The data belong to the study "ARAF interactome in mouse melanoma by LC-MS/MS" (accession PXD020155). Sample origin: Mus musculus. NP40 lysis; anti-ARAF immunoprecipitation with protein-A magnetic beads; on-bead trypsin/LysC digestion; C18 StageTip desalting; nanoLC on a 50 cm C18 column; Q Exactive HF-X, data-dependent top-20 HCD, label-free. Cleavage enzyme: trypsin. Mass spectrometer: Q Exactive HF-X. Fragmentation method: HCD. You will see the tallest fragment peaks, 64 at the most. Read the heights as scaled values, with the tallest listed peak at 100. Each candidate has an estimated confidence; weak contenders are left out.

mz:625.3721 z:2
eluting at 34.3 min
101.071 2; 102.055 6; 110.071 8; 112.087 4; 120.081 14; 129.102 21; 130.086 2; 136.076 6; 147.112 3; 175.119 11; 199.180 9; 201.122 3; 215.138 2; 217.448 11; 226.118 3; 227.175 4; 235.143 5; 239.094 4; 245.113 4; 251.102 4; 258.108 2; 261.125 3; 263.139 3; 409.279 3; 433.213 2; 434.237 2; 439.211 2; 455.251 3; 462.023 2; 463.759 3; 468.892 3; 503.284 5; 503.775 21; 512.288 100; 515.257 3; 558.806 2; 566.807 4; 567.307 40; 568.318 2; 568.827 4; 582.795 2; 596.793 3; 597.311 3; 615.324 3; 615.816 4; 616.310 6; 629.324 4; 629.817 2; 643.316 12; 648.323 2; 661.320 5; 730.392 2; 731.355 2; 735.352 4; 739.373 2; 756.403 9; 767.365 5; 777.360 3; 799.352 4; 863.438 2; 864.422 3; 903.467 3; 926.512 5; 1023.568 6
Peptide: LLPPVGTGRSPR
Estimated confidence: highly likely
Modifications: none
Elemental formula: C55H96N18O15
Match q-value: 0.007
Fragment assignments:
mz,ion
175.119,y1
730.392,y7
926.512,y9
463.759,y9++
1023.568,y10
512.288,y10++
568.827,y11++
227.175,b2
455.251,y9-NH3++
503.284,y10-H2O++
503.775,y10-NH3++
199.180,a2
568.318,int PVGTGR
112.087,R-NH3 immonium